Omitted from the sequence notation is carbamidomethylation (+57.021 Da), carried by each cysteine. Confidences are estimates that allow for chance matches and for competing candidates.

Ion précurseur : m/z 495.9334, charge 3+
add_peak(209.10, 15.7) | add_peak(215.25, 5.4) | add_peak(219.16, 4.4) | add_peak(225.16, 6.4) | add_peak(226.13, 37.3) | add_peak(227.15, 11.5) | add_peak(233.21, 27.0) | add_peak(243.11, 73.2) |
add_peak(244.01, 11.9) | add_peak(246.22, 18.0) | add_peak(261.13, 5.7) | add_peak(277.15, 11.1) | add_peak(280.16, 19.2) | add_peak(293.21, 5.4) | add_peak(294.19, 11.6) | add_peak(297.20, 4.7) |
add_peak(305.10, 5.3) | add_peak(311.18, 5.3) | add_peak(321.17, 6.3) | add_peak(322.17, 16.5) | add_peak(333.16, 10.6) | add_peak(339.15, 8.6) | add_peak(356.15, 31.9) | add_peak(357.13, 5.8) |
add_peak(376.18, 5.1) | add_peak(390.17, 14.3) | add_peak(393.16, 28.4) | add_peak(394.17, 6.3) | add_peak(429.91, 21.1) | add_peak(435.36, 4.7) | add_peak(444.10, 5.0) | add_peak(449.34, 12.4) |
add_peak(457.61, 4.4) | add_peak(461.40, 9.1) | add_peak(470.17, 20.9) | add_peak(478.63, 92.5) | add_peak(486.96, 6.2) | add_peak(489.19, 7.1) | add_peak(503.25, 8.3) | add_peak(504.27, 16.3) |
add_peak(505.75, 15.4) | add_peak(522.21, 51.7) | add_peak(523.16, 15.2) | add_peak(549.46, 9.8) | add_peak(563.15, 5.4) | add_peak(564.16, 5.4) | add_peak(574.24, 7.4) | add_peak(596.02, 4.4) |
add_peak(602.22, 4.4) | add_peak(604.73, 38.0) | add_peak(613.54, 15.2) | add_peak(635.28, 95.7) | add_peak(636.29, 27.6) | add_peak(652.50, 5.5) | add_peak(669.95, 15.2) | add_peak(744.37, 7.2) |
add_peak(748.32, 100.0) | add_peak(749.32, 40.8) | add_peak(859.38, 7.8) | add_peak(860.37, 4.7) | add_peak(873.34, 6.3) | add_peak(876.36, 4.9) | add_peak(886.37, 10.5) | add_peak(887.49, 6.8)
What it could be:
1. FLQSHEGILQWK: 99%
Molecular formula: C70H104N18O18 | Error: +0.5 ppm | Explained intensity: 19% | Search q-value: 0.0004 | Protein's organism: Bacillus subtilis
What each peak is: y2 +WK at 333.16; y3 +Q at 461.40; y4 +L at 574.24; y6 +GI at 744.37; y7 +E at 873.34; y8^2+ +H at 505.75; y9^2+ +S at 549.46; y10^2+ +Q at 613.54; y11^2+ +L at 669.95; b2 +FL at 261.13; b2-H2O at 243.11; b9-H2O^2+ at 504.27; a2 at 233.21

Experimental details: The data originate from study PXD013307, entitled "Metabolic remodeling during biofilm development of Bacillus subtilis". Source species: Bacillus subtilis subsp. subtilis NCIB 3610 = ATCC 6051 = DSM 10. Conditions of this sample: strain: NCIB 3610; material: pellicle biofilm cells; time: 28 h. Proteins were cut into peptides with trypsin. Frag. method: HCD. Fragment m/z values are accurate only to about 0.5.